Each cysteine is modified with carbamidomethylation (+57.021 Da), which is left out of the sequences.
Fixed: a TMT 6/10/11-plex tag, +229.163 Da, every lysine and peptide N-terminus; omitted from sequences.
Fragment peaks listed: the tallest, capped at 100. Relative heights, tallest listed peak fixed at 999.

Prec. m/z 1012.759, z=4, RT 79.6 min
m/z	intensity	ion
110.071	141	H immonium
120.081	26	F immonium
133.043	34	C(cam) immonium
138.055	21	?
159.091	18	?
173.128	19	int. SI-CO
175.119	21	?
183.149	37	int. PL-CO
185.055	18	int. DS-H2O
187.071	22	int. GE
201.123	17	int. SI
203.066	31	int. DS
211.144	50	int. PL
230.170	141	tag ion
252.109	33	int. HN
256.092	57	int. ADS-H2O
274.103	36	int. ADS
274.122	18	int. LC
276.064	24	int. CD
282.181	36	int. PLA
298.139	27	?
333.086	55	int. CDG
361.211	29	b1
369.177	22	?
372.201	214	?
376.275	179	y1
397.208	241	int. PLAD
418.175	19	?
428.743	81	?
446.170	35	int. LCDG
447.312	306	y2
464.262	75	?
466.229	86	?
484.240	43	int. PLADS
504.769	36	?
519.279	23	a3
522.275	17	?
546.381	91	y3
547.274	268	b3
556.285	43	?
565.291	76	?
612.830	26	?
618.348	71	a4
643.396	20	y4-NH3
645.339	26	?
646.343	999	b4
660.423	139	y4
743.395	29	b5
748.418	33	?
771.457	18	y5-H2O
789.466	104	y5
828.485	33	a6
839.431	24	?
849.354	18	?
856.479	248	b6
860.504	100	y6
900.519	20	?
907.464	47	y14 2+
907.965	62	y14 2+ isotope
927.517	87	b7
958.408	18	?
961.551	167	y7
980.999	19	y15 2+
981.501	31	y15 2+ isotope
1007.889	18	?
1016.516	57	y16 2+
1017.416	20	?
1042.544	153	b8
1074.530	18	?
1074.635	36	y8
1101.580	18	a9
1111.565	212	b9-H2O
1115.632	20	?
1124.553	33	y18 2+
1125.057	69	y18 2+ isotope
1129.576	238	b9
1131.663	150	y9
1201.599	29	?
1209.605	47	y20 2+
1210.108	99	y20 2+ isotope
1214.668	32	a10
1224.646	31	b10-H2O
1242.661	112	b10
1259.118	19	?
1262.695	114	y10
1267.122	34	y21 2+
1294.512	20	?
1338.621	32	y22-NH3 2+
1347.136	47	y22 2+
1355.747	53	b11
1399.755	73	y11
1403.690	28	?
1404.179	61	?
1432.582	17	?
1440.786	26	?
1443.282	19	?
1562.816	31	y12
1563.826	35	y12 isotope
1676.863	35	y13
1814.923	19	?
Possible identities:
1. MGEVPLADSILCDGLTDAFHNYHMGITAENVAK (firm, 99%)
Molecular formula: C171[13C]8H281N43[15N]2O55S3
Calculated mass: 4046.9946 Da
Intensity explained: 83%
Bond coverage: 29 of 32
Protein: Acetyl-CoA acetyltransferase, cytosolic (Acat2, Q8CAY6)
Residues: 137-169
Organism: Mus musculus
Observed mass: 4047.007 Da

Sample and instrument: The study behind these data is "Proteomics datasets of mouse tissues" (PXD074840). This one is from Mus musculus. Experimental condition: strain: C57BL/6N; sex: male and female mixed in TMT set. The sample was digested using trypsin. The mass spectrometer used was Orbitrap Exploris 240, with HCD as the fragmentation method.